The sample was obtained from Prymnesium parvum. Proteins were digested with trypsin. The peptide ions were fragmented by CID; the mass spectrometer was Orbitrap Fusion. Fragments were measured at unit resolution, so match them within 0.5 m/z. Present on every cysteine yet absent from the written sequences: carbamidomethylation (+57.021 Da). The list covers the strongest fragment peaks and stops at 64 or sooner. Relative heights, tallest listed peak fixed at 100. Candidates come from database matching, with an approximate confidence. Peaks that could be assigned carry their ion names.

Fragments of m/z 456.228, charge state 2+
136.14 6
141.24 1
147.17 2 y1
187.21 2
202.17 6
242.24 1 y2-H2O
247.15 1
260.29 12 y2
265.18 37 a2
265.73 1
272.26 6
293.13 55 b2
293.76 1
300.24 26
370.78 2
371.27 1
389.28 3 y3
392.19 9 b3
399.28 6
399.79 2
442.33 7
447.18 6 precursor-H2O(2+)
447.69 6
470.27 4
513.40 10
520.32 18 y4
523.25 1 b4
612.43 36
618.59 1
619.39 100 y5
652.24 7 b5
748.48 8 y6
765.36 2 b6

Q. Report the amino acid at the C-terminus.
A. K = lysine.

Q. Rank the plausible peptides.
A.
#1 YEVMEIK: 0.99

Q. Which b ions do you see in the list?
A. b2, b3, b4, b5 and b6.